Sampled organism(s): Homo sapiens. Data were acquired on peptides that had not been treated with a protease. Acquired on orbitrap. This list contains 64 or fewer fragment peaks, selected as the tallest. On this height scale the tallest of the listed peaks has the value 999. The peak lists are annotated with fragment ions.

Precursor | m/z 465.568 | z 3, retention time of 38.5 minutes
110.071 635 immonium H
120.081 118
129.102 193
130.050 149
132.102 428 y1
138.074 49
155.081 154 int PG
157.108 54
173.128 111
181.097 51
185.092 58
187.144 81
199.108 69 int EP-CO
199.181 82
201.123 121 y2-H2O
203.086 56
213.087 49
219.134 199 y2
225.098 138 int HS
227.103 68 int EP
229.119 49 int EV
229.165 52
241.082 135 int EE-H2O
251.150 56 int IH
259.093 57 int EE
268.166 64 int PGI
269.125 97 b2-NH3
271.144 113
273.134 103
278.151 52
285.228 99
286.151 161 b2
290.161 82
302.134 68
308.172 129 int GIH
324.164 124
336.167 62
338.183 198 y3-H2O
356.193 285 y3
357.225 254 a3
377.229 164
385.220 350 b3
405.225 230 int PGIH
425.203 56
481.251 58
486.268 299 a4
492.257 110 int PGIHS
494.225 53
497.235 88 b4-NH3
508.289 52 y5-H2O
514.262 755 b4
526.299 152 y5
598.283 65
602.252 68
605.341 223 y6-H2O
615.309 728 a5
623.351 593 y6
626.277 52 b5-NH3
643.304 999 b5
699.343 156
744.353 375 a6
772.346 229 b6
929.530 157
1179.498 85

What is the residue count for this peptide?
Peptide length = 12 residues.

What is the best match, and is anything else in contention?
REVEEEPGIHSL
Confidence: 99%